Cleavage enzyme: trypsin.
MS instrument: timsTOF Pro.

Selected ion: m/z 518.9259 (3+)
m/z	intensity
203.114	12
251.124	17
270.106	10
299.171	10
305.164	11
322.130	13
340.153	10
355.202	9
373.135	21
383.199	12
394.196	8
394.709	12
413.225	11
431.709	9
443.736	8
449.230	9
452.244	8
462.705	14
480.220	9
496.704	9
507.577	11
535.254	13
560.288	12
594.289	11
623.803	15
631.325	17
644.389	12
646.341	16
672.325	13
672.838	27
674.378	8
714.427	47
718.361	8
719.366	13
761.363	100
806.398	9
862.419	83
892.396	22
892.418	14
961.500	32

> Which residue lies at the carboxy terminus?
R, arginine.

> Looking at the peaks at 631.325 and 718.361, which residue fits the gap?
Spacing 87.036 -> serine (S), residue mass 87.032.

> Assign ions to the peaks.
413.225 y3 +HTR | 560.288 y4 +F | 631.325 y5 +A | 718.361 y6 +S | 862.419 y8 +GS | 431.709 y8++ | 961.500 y9 +V | 623.803 y12++ +GDL | 594.289 b6 | 394.196 y7-H2O++ | 270.106 int PGD

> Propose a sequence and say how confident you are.
NPPGDLVGSSAFHTR (confidence 0.99)

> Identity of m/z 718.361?
m/z 718.361 is assigned as y6, that is, the last 6 residues (SAFHTR), charge 1+.

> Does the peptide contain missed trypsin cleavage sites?
There are none.

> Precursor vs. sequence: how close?
Theoretical m/z 518.9268; mass error -1.8 ppm.

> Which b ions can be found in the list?
b6.